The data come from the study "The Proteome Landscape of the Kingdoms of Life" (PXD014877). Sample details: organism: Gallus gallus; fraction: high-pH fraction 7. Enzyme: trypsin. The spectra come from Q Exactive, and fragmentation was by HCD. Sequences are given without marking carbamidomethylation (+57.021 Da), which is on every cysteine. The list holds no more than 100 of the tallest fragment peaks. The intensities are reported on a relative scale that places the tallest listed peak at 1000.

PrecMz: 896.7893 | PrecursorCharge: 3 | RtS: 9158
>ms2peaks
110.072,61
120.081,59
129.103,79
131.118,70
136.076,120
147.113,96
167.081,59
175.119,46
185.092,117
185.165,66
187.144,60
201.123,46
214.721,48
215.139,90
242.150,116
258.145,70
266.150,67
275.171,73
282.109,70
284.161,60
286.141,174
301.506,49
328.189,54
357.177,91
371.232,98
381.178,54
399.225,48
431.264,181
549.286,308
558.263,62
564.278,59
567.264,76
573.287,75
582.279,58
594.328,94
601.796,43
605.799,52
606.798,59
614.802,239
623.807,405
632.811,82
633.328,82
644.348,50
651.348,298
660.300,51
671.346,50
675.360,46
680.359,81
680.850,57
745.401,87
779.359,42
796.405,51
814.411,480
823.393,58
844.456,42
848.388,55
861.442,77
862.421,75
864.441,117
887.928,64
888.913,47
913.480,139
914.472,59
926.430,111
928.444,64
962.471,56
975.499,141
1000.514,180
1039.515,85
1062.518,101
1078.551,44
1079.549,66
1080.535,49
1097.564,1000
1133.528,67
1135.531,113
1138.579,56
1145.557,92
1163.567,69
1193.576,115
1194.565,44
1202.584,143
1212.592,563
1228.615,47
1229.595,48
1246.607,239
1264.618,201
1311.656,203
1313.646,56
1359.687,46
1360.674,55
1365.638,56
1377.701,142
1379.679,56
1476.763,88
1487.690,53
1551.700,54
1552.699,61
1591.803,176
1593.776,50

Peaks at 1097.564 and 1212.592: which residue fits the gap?
Gap 115.028: aspartate (D), residue mass 115.027.

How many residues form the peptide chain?
Residues: 25.

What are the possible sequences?
IGDIPHLN(+0.98)NSTTLVDPSVYGYGVQK - 85%; IGDIPHLNN(+0.98)STTLVDPSVYGYGVQK - 10%

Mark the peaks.
y10 (1097.564), y11 (1212.592), y7 (814.411), b12-18^2 (623.807), y10^2 (549.286), y6 (651.348), b12-18 (1246.607), y12 (1311.656), b12 (1264.618), y4 (431.264), y9 (1000.514), b15 (1591.803), b3 (286.141), b13 (1377.701), b9 (975.499), y8 (913.480), imm Y (136.076), internal-PS (185.092), b10 (1062.518), a4 (371.232), y1 (147.113), y5 (594.328), y21^2 (1145.557), internal-TL (215.139), b14 (1476.763), b20-17^2 (1039.515), b6 (633.328), b12^2 (632.811), b13-18^2 (680.359), y1-18 (129.103), b8 (861.442), b11-18^2 (573.287), y2 (275.171), a3 (258.145), b11 (1163.567), internal-PSV-18 (266.150), y10-18 (1079.549), imm H (110.072), internal-PSV (284.161), internal-TL-28 (187.144), internal-PS-18 (167.081), y17^2 (914.472), y11^2 (606.798), b11^2 (582.279), b13-17^2 (680.850), b13-17 (1360.674), internal-LVD (328.189), b15^2 (796.405), y10-17 (1080.535), b4 (399.225), b13-18 (1359.687), y11-18 (1194.565)

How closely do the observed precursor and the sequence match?
Error in ppm: +0.7 (calculated m/z 896.7887).

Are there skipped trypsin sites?
The peptide contains none.